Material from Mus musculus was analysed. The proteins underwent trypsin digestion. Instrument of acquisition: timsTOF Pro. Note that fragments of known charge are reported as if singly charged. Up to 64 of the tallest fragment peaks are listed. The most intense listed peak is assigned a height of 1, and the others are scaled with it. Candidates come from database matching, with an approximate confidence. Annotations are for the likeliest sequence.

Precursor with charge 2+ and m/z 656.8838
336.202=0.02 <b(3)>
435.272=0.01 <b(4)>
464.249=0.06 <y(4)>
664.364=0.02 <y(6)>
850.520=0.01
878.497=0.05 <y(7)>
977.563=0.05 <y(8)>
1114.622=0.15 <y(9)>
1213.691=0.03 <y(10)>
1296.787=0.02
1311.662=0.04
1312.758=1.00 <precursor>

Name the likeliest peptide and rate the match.
VVHVK[hydroxyisobutyryl]SLPGYK - good, 90%